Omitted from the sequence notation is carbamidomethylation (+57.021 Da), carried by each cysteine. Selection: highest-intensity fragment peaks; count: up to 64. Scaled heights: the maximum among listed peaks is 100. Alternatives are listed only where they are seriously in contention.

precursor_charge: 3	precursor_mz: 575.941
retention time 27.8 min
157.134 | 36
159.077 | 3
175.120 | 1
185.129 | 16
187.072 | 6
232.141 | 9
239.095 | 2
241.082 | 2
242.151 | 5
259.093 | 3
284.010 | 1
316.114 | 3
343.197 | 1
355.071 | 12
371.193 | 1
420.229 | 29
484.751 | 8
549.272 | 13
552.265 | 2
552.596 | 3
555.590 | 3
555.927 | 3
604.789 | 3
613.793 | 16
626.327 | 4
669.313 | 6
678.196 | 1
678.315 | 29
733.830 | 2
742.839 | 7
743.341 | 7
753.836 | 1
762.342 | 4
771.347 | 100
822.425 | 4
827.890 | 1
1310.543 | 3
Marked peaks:
* 175.120 = y1
* 232.141 = y2
* 420.229 = y8²⁺
* 484.751 = y9²⁺
* 549.272 = y10²⁺
* 613.793 = y11²⁺
* 678.315 = y12²⁺
* 742.839 = y13²⁺
* 771.347 = y14²⁺
* 827.890 = y15²⁺
* 552.265 = y15³⁺
* 185.129 = b2
* 242.151 = b3
* 371.193 = b4
* 822.425 = y8-NH3
* 604.789 = y11-H2O²⁺
* 669.313 = y12-H2O²⁺
* 733.830 = y13-H2O²⁺
* 762.342 = y14-H2O²⁺
* 157.134 = a2
* 343.197 = a4
* 159.077 = int(GE-CO)
* 187.072 = int(GE)
* 241.082 = int(EE-H2O)
* 259.093 = int(EE)
* 316.114 = int(GEE)
* 552.596 = y15³⁺ iso1
* 743.341 = y13²⁺ iso1
Interpretation: ALGEEEEEPPRAGEGR [secure]
PTMs: none
Bonds covered: 10 of 15
Source protein: Zinc finger protein 428 (ZNF428, Q96B54)
Observed mass: 1724.801 Da

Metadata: Material from Homo sapiens was analysed. The proteins were cleaved with trypsin. Fragmentation was carried out by HCD.